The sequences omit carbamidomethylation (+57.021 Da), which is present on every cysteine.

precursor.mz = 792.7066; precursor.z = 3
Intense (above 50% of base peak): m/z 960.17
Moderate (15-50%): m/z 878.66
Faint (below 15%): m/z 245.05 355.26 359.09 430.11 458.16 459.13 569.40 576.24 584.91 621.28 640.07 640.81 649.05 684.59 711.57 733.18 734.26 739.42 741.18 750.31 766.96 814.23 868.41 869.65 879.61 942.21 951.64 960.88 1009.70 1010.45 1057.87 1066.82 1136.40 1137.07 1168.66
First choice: DENVYECVAQNSVGEITIHAK
Confidence in the match: 99%
Mods: only the fixed ones
Formula: C100H158N28O37S
Monoisotopic mass: 2375.1063 Da
Precursor mass error: -3.5 ppm
Cleavages seen: 9 of 20
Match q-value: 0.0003
Source protein: Receptor-type tyrosine-protein phosphatase S (Ptprs, B0V2N1)
Residues: 101-121
Species: Mus musculus
Order not fixed by the main ion series: D1-E2, C7-V8, N11-V13, G14-K21
Annotation: y8 at 868.41 | y11 +NSV at 1168.66 | y12^2 +Q at 649.05 | y13^2 +A at 684.59 | y15^2 +CV at 814.23 | y16^2 +E at 878.66 | y17^2 +Y at 960.17 | y18^2 +V at 1009.70 | y19^2 +N at 1066.82 | b2 +DE at 245.05 | b3 +N at 359.09 | b4 +V at 458.16 | b5 +Y at 621.28 | b6 +E at 750.31 | y16-H2O^2 at 869.65 | a4 at 430.11 | b4 13C at 459.13

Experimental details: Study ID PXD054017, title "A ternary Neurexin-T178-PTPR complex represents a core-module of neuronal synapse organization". Species listed for the study: Mus musculus and Rattus norvegicus. The protease used was trypsin. Which fragmentation method? CID. Expect fragment mass errors of up to 0.5 m/z.